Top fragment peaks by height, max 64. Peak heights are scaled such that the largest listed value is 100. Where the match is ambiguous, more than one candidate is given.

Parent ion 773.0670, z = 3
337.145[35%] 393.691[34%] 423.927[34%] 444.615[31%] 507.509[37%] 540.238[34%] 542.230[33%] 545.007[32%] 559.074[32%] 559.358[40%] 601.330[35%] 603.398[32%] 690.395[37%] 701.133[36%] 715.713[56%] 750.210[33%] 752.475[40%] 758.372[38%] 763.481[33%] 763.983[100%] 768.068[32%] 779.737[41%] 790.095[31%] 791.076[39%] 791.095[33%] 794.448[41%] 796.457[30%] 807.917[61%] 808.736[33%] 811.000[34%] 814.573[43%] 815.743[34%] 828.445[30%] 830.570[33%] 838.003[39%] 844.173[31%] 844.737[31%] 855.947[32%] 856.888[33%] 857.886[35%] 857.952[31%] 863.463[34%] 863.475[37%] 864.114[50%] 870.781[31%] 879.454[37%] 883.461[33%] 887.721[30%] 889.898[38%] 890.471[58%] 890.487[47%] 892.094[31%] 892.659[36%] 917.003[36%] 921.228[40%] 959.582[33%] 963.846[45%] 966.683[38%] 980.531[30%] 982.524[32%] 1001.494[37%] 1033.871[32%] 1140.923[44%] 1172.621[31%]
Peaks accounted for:
- 559.358: y5
- 690.395: y6 +M
- 890.471: y8 +AE
- 601.330: y11++ +PTL
- 1001.494: b9
- 542.230: b5-H2O
Possible identities:
- (+42.01)-MDASLEKIADPTLAEMGKNLK (90%)
PTMs: acetylation on the N-terminus
Chemical formula: C99H169N25O34S2
Intensity explained: 10%
Cleavages seen: 5 of 20
Protein match: Pyridoxal-dependent decarboxylase domain-containing protein 1 (Pdxdc1, Q99K01)
Taxon: Mus musculus
Measured neutral mass: 2316.179 Da
Residues whose order the peaks leave open: M1-A9, P11-L13, A14-E15, G17-K21

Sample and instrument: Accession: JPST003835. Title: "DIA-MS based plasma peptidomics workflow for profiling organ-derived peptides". The biological source of the sample is Mus musculus. The sample: material: kidney; extract: endogenous peptide extract. The peptides were not produced by a protease digestion step. Acquired on timsTOF HT.